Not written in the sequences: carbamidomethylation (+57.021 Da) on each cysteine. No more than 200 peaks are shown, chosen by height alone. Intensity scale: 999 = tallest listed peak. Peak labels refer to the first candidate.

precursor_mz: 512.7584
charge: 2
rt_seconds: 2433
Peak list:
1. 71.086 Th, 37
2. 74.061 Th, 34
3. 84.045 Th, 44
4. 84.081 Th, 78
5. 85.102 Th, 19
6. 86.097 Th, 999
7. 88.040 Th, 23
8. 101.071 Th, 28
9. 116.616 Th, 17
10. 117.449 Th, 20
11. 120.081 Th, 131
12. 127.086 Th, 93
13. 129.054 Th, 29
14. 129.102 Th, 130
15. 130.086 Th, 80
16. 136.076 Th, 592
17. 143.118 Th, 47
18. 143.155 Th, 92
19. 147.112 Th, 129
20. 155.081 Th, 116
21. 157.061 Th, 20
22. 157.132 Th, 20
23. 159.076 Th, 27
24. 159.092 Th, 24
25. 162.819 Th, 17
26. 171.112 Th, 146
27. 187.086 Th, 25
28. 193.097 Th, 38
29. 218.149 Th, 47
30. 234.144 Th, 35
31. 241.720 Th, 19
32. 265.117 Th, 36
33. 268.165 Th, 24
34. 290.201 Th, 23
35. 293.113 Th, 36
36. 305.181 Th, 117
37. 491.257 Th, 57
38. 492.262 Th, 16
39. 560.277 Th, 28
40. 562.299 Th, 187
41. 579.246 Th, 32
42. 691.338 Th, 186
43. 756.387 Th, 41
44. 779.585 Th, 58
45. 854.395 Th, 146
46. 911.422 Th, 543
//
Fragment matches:
147.112	y1+ +K
218.149	y2+ +A
305.181	y3+ +S
491.257	y4+ +W
562.299	y5+ +A
691.338	y6+ +E
854.395	y7+ +Y
911.422	y8+ +G
171.112	b2+ +LG
129.102	y1-H2O+
130.086	y1-NH3+
143.118	a2+
159.076	internal SA
265.117	internal YE-CO
293.113	internal YE
84.045	immonium E-H2O
84.081	immonium K-NH3
86.097	immonium L/I
136.076	immonium Y
159.092	immonium W
492.262	y4+ isotope
First choice: LGYEAWSAK, confident
Calculated mass: 1023.5025 Da | Precursor error: -0.3 ppm | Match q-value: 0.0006 | Order taken from the database: none

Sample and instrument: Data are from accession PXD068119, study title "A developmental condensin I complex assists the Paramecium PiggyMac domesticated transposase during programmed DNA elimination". Organism of origin: Paramecium tetraurelia. For digestion, trypsin was used. MS used: timsTOF Pro 2.